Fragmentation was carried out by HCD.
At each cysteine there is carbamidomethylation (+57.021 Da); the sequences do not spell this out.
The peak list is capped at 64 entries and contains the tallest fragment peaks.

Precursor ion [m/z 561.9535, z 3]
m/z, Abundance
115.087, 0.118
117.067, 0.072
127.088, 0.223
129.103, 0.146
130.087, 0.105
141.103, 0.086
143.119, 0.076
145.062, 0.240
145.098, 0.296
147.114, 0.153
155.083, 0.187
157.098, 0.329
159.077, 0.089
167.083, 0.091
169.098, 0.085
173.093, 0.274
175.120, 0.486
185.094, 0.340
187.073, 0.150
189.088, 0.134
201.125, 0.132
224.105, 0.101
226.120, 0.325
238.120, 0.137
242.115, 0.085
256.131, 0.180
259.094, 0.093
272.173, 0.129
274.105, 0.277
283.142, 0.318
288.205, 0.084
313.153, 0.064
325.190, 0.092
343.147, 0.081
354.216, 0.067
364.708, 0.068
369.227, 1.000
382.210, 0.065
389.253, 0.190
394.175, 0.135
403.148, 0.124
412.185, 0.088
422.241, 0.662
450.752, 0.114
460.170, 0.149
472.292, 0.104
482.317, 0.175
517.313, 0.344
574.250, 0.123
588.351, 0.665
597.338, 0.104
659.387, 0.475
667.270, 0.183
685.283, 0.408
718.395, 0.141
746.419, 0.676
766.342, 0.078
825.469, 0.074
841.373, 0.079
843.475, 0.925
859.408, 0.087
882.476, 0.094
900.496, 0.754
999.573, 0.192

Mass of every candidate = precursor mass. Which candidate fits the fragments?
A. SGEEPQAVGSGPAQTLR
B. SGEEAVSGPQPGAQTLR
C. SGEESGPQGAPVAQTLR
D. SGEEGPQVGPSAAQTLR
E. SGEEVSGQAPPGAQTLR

D - SGEEGPQVGPSAAQTLR.

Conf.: near certain, 99%
Assigned peaks: 175.120: y1, 288.205: y2, 389.253: y3, 517.313: y4, 588.351: y5, 659.387: y6, 746.419: y7, 843.475: y8, 422.241: y8^2, 900.496: y9, 450.752: y9^2, 999.573: y10, 145.062: b2, 274.105: b3, 403.148: b4, 460.170: b5, 685.283: b7, 841.373: b9, 364.708: y7-18^2, 825.469: y8-18, 667.270: b7-18, 766.342: b8-18, 117.067: a2, 127.088: int GP-28, 129.103: int VG-28, 155.083: int GP, 157.098: int VG, 159.077: int SA, 167.083: int PS-18, 185.094: int PS, 187.073: int GE, 224.105: int GPS-18, 226.120: int PQ, 238.120: int PSA-18, 242.115: int GPS, 256.131: int PSA, 259.094: int EE, 283.142: int GPQ, 313.153: int GPSA, 325.190: int PQV, 382.210: int GPQV, 412.185: int EGPQ